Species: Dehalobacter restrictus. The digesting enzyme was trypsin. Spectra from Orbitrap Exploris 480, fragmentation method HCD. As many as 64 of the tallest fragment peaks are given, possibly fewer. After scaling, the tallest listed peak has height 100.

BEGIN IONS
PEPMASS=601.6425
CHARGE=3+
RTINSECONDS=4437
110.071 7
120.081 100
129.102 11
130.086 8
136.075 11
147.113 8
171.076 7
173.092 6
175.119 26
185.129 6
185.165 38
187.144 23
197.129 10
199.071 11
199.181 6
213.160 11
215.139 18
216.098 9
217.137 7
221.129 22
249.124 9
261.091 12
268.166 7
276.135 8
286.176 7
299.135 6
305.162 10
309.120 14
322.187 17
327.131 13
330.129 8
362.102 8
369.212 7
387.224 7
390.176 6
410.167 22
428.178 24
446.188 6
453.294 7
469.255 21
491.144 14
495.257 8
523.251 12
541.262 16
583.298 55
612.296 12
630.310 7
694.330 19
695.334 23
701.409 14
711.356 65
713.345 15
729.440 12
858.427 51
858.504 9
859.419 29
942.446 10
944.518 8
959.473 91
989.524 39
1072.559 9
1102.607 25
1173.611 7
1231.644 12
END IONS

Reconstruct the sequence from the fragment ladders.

At charge 3+, a precursor m/z of 601.6425 gives a neutral mass of 1801.906 Da.

For the y series, read from the C-terminus and start from water plus a proton (19.018):
y1 175.119: +156.101 = R
y2 322.187: +147.068 = F
y3 469.255: +147.068 = F
y4 583.298: +114.043 = N
y5 711.356: +128.058 = Q
y6 858.427: +147.071 = F
y7 959.473: +101.046 = T
y8 1072.559: +113.086 = L/I
y9 1173.611: +101.052 = T
Interval from the last y ion to the full peptide (MH+): 629.30 = a gap (residues unknown)

Take a proton (1.007) as the start and read the b series from the N-terminus:
b? 446.188: +445.181 = a gap (residues unknown)
b? 630.310: +184.122 = a gap that could be A + L/I

Sequence with mass gaps: [445.181][184.122]TLTFQNFFR. Leu and Ile weigh the same, so both are written L.

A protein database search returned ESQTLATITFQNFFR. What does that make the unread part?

445.181 Da is ESQT, whose residues add up to 445.181.
184.122 Da is LA, whose residues add up to 184.121.
Calculated mass 1801.900 Da; observed 1801.906 Da.

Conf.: 99%
Assigned peaks: [(175.119, "y1"), (322.187, "y2"), (469.255, "y3"), (583.298, "y4"), (711.356, "y5"), (858.427, "y6"), (959.473, "y7"), (1072.559, "y8"), (1173.611, "y9"), (446.188, "b4"), (630.310, "b6"), (305.162, "y2-NH3"), (694.330, "y5-NH3"), (942.446, "y7-NH3"), (199.071, "b2-H2O"), (327.131, "b3-H2O"), (428.178, "b4-H2O"), (541.262, "b5-H2O"), (612.296, "b6-H2O"), (713.345, "b7-H2O"), (173.092, "AT internal"), (185.129, "LA internal"), (187.144, "TL-CO internal"), (197.129, "TL-H2O internal"), (215.139, "TL internal"), (216.098, "SQ internal"), (221.129, "TF-CO internal"), (249.124, "TF internal"), (268.166, "TLA-H2O internal"), (276.135, "FQ internal"), (286.176, "TLA internal"), (387.224, "TLAT internal"), (390.176, "FQN internal"), (120.081, "immonium F")]